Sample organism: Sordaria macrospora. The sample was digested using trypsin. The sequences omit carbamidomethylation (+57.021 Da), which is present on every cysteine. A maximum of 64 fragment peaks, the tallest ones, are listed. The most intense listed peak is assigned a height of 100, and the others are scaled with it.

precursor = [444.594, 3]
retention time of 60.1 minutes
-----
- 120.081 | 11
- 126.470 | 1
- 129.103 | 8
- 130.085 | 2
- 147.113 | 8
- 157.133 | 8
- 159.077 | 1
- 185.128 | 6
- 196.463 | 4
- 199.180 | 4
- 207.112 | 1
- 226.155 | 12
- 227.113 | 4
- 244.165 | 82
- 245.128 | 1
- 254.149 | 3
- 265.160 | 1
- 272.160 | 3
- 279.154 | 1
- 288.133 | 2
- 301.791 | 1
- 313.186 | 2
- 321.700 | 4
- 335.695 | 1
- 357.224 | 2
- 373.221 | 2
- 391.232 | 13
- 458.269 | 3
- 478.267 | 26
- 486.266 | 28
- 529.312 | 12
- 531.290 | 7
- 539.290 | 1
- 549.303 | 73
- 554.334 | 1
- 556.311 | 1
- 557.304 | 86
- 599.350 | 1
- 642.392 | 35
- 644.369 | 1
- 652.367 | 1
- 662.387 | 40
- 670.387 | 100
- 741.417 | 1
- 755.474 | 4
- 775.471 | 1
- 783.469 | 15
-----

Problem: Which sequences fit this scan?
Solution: SRIEALLASFPK (99%)

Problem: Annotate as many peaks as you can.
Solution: 147.113 [y1], 244.165 [y2], 391.232 [y3], 478.267 [y4], 549.303 [y5], 662.387 [y6], 775.471 [y7], 357.224 [b3], 486.266 [b4], 557.304 [b5], 279.154 [b5++], 670.387 [b6], 335.695 [b6++], 783.469 [b7], 129.103 [y1-H2O], 130.085 [y1-NH3], 226.155 [y2-H2O], 373.221 [y3-H2O], 531.290 [y5-H2O], 644.369 [y6-H2O], 227.113 [b2-NH3], 539.290 [b5-H2O], 458.269 [a4], 529.312 [a5], 642.392 [a6], 755.474 [a7], 157.133 [int(AL-CO)], 159.077 [int(AS)], 185.128 [int(AL)], 245.128 [int(FP)], 254.149 [int(LAS-H2O)], 272.160 [int(LAS)], 120.081 [immonium F]

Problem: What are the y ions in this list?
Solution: y1, y2, y3, y4, y5, y6 and y7.

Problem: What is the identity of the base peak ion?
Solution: m/z 670.387 is b6: the first 6 residues (SRIEAL), charge 1+.

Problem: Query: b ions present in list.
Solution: b3, b4, b5, b6 and b7.